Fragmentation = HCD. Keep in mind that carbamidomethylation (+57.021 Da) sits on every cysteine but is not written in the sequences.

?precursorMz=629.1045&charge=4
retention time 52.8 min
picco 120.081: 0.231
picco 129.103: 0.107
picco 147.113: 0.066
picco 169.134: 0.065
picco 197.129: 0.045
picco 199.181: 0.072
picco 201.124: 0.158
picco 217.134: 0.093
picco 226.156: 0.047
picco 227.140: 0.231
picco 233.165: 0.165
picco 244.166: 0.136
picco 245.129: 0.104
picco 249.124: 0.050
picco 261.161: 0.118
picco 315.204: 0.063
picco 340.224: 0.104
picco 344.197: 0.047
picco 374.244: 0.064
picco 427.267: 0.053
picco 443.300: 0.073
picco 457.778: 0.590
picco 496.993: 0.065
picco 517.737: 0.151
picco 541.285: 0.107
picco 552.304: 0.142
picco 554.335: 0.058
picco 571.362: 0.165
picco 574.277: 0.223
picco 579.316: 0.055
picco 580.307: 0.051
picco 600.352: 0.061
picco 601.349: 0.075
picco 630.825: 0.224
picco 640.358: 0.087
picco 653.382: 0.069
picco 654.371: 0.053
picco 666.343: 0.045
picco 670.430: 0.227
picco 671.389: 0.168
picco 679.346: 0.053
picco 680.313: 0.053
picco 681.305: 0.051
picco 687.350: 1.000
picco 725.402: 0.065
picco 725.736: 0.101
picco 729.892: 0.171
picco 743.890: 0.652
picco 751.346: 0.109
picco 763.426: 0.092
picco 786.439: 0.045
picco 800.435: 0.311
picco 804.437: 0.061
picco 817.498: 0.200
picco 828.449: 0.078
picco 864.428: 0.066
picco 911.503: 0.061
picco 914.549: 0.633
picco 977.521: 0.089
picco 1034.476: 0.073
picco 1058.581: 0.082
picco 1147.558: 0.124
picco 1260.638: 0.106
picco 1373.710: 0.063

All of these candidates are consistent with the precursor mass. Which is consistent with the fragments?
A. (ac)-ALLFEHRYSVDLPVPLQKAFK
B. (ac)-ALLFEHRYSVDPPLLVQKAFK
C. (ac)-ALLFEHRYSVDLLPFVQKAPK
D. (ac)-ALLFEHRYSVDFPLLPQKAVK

Option C.

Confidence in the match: almost certain
What each peak is:
y1 147.113
y2 244.166
y3 315.204
y4 443.300
y5 571.362
y6 670.430
y7 817.498
y8 914.549
y8^2+ 457.778
y18^3+ 725.402
b2 227.140
b3 340.224
b9^2+ 580.307
b11^2+ 687.350
b12^2+ 743.890
b13^2+ 800.435
y1-18 129.103
y2-18 226.156
y5-17 554.335
int PF-28 217.134
int LF-28 233.165
int PF 245.129
int LF 261.161
int PFV 344.197
int LLF 374.244
int VQKA 427.267
int PFVQK 600.352
int PFVQKA 671.389
imm F 120.081
y18^3+ isotope 725.736